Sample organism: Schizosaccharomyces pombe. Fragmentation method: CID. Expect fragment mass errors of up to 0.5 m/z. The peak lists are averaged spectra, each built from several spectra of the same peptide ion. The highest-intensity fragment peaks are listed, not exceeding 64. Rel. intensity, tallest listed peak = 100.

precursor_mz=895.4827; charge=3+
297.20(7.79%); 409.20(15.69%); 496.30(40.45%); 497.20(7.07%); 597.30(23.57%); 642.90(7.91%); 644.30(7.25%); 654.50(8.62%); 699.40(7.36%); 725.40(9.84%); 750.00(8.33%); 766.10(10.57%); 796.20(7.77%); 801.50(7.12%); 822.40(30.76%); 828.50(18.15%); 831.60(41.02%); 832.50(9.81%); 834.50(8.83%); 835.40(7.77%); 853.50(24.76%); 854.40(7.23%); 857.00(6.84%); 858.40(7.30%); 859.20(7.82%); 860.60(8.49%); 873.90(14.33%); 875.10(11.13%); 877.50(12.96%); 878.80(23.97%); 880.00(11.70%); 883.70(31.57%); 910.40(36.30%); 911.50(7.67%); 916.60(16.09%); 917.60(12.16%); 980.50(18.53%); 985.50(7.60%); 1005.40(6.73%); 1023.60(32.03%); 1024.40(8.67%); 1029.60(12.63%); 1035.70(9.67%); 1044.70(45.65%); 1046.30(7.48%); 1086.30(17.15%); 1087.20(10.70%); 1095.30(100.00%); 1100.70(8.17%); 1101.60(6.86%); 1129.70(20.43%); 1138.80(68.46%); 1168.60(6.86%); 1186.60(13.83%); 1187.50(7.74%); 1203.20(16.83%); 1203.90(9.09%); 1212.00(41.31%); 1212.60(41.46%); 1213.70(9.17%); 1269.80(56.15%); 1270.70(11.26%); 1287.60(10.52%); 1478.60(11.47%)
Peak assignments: 409.20 = y3; 496.30 = y4; 497.20 = y4 M+1; 597.30 = y5; 642.90 = b12^2+; 644.30 = y11^2+; 699.40 = b13^2+; 725.40 = y6; 750.00 = b14^2+; 822.40 = b15-H2O^2+; 831.60 = b15^2+; 834.50 = y22^3+; 853.50 = y7; 854.40 = y7 M+1; 910.40 = y8; 911.50 = y8 M+1; 916.60 = b17^2+; 980.50 = b18^2+; 985.50 = b9; 1023.60 = y9; 1024.40 = y9 M+1; 1035.70 = b19-H2O^2+; 1044.70 = b19^2+; 1086.30 = b20-H2O^2+; 1095.30 = b20^2+; 1100.70 = b10; 1101.60 = b10 M+1; 1129.70 = b21-H2O^2+; 1138.80 = b21^2+; 1168.60 = y10-H2O; 1186.60 = y10; 1187.50 = y10 M+1; 1203.20 = b22-H2O^2+; 1212.60 = b22^2+; 1269.80 = b23^2+; 1287.60 = y11
Proposed sequence: AIPAKPLFFDLAITYLGQQTSFDK (very high, 99%)
From protein: Signal recognition particle subunit srp68 (srp68, O74436)
Residues the ladder does not order: A1-I2, P3-F9, L11-A12